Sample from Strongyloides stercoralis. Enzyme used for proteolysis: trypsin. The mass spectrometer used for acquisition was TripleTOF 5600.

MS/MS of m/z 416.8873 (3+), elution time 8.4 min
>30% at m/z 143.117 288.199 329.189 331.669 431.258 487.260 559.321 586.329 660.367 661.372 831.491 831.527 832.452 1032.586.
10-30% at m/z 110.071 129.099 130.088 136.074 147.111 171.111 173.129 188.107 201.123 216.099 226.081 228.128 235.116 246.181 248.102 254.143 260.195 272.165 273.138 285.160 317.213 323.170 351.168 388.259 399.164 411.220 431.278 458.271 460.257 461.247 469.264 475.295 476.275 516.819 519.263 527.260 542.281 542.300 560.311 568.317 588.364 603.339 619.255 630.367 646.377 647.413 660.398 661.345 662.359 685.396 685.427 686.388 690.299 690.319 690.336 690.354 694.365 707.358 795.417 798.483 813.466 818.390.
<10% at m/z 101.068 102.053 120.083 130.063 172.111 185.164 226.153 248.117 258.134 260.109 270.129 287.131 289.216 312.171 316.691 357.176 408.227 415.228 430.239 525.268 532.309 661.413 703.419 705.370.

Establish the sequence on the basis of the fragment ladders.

A precursor at m/z 416.8873 with charge 3+ means a neutral mass of 1247.640 Da.

From the C-terminus, the y series, with water plus one proton (19.018) as its origin:
y1 147.111: +128.093 = K
y2 246.181: +99.070 = V
y3 317.213: +71.032 = A
y4 431.258: +114.045 = N
y5 559.321: +128.063 = Q
Step from the last y ion to MH+: 689.33 = a gap, not read here

b ladder from the N-terminus, baseline proton = 1.007:
b2 226.153: +225.146 = perhaps K + P (order unknown)
b4 527.260: +301.107 = perhaps D + W (order unknown)
b5 690.319: +163.059 = Y
b6 818.390: +128.071 = Q

Reading, N- to C-terminus: [225.146 Da][301.107 Da]YQNAVK (unresolved stretches are given as masses).

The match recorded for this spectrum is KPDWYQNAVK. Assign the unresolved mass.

- KP: calculated 225.148, observed 225.146
- DW: calculated 301.106, observed 301.107
Whole peptide: calculated 1247.630 Da, measured 1247.640.

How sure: near certain
Matched peaks: 431.258 is y_4 | 559.321 is y_5 | 542.300 is y_5-NH3 | 147.111 is y_1 | 527.260 is b_4 | 136.074 is Y immonium | 246.181 is y_2 | 130.088 is y_1-NH3 | 690.319 is b_5 | 317.213 is y_3 | 818.390 is b_6 | 323.170 is b_3-H2O | 226.153 is b_2 | 705.370 is y_6-NH3